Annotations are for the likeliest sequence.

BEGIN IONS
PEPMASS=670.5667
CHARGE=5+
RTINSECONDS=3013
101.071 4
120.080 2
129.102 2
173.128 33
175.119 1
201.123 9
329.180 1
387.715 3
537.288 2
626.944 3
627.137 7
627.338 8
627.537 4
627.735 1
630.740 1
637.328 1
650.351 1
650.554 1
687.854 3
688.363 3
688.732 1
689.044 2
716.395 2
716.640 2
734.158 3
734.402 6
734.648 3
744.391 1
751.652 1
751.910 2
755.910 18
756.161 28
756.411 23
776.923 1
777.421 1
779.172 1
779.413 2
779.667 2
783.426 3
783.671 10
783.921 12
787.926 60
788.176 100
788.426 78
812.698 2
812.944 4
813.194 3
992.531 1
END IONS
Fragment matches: 173.128 a2 | 756.411 y6-H2O | 201.123 b2 | 101.071 imm Q | 387.715 y6++ | 687.854 y12++ | 537.288 y9++ | 716.395 b20+++ | 637.328 y11++ | 175.119 y1 | 329.180 b3 | 744.391 y13++ | 650.554 y29^5 isotope | 650.351 y29^5
Proposed peptides:
1. TVQSALTIREADRIVHALTAELGELRNSER | 90%
Mods: none; Elemental formula: C141H242N46O48; Calculated monoisotopic mass: 3347.7910 Da; Explained intensity: 19%; Bonds covered: 10 of 29; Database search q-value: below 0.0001; Neutral mass: 3347.797 Da; Residues whose order the peaks leave open: S4-A17, L22-E24, L25-E29

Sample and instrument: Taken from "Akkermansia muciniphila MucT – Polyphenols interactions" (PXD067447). Sample source (organism): Akkermansia muciniphila ATCC BAA-835. The sample: strain: MucT (ATCC BAA-835); material: cells; medium: basal medium; treatment: vehicle control; time: 21 h. enzyme=trypsin. MS2 spectra: HCD, acquired on Orbitrap Exploris 480.